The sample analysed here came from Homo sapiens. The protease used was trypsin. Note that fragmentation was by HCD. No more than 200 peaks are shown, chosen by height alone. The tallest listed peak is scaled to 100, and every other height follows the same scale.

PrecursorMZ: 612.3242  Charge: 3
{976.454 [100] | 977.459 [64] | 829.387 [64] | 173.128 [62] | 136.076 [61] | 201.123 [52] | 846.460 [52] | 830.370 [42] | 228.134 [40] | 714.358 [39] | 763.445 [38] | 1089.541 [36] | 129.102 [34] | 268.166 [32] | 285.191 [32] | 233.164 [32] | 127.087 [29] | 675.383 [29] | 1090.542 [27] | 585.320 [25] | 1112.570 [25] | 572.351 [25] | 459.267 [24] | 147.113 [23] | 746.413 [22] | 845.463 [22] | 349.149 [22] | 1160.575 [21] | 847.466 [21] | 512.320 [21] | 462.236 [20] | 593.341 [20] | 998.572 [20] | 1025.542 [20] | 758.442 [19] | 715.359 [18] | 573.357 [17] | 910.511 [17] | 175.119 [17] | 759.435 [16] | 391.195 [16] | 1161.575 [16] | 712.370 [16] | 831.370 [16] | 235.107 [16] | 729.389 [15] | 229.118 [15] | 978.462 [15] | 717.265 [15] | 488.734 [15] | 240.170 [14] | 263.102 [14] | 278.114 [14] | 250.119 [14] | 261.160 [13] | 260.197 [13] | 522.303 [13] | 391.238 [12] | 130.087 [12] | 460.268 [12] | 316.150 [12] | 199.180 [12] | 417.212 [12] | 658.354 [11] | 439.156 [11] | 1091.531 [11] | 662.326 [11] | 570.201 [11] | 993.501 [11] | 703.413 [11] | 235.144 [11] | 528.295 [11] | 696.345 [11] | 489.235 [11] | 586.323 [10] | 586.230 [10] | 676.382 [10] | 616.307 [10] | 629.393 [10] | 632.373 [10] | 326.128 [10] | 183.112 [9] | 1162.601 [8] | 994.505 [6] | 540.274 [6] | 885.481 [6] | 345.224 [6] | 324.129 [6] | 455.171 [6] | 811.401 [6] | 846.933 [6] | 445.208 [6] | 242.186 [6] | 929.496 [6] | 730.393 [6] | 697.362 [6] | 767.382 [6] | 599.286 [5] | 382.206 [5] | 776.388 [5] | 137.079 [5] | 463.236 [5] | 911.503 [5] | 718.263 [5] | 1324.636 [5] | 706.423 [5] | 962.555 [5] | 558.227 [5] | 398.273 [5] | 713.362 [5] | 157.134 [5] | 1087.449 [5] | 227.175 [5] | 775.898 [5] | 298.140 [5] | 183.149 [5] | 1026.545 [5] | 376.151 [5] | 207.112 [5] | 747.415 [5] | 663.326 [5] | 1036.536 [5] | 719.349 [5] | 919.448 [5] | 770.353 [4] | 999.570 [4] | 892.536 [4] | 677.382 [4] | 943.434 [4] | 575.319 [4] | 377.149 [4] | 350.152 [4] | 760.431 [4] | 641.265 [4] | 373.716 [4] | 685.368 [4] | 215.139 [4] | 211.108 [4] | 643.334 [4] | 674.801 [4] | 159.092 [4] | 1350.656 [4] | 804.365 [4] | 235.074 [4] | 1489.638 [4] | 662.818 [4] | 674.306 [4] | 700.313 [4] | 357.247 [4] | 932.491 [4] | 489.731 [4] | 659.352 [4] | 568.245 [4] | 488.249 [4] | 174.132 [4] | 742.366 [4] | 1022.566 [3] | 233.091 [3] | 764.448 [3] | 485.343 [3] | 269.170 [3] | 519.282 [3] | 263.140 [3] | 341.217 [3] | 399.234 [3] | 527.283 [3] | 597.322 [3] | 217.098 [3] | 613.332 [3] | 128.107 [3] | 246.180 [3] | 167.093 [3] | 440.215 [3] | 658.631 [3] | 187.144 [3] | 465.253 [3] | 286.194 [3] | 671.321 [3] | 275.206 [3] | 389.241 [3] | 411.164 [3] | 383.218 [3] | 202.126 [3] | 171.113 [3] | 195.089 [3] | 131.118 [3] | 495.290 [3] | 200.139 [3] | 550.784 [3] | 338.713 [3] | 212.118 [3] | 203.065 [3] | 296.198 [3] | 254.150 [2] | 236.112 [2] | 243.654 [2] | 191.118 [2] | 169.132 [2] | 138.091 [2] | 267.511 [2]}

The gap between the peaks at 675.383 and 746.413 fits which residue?
That is a gap of 71.030, so it matches alanine (A) (residue mass 71.037).

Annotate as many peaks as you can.
y1 147.113
y2 260.197
y3 391.238
y4 528.295
y5 585.320
y6 714.358
y7 829.387
y8 976.454
y8 2+ 488.734
y9 1089.541
y10 1160.575
y11 2+ 662.326
y12 2+ 719.349
b2 285.191
b3 398.273
b4 512.320
b5 675.383
b6 746.413
b6 2+ 373.716
y1-NH3 130.087
y2-H2O 242.186
y6-H2O 696.345
y13-NH3 2+ 767.382
b2-NH3 268.166
b4-NH3 495.290
b5-NH3 658.354
b6-NH3 729.389
a1 129.102
internal-EGH 324.129
internal-GHM 326.128
internal-NYA 349.149
internal-LNY 391.195
internal-DEGH 439.156
internal-EGHM 455.171
internal-LNYA 462.236
Imm-Y 136.076
Imm-Y isotope 137.079
b2-NH3 isotope 269.170
b2 isotope 286.194
internal-NYA isotope 350.152
internal-LNYA isotope 463.236
y8 2+ isotope 489.235
y5 isotope 586.323
b5-NH3 isotope 659.352
b5 isotope 676.382
b5 2nd isotope 677.382
y6 isotope 715.359
b6-NH3 isotope 730.393
b6 isotope 747.415
y8 isotope 977.459
y8 2nd isotope 978.462
y9 isotope 1090.542
y10 isotope 1161.575

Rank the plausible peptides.
[Carbamyl]-LKLNYAIFDEGHMLK [99%]
Likely co-fragmented peptide: DLM[Oxidation]SWINGIR (2+, m/z 610.81): y1 175.119, b2 229.118, y3 345.224, b3 376.151, y4 459.267, y5 572.351, y7 845.463